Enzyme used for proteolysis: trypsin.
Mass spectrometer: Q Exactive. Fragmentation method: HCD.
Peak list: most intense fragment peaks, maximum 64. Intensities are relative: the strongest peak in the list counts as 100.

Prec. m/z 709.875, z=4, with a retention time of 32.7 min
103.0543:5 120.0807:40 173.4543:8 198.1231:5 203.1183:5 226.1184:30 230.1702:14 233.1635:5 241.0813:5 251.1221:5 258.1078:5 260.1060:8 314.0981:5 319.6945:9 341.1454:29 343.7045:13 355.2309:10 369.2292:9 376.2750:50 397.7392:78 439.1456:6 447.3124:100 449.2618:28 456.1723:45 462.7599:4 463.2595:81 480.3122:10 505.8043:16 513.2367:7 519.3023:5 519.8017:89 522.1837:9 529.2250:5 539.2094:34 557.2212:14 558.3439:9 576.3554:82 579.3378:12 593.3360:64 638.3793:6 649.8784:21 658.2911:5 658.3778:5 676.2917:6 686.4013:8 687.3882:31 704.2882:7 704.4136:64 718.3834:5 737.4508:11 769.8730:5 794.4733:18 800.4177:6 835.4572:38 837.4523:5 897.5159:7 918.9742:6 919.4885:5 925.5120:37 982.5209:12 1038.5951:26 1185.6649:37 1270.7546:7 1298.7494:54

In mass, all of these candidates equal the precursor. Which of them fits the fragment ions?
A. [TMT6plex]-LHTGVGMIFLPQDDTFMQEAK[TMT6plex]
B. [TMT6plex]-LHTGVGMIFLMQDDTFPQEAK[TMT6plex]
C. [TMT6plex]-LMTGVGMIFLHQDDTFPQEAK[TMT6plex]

A, [TMT6plex]-LHTGVGMIFLPQDDTFMQEAK[TMT6plex].

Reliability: 0.99
Annotation:
376.28 y1
447.31 y2
576.36 y3
704.41 y4
835.46 y5
982.52 y6
769.87 y11^2
480.31 b2
638.38 b4
319.69 b4^2
737.45 b5
369.23 b5^2
794.47 b6
397.74 b6^2
925.51 b7
463.26 b7^2
1038.60 b8
519.80 b8^2
1185.66 b9
593.34 b9^2
1298.75 b10
649.88 b10^2
558.34 y3-18
686.40 y4-18
687.39 y4-17
343.70 y4-18^2
918.97 b15-18^2
897.52 a7
1270.75 a10
198.12 internal PQ-28
226.12 internal PQ
258.11 internal QE
260.11 internal MQ
341.15 internal PQD
456.17 internal PQDD
557.22 internal PQDDT
704.29 internal PQDDTF
120.08 immonium F
230.17 cleaved tag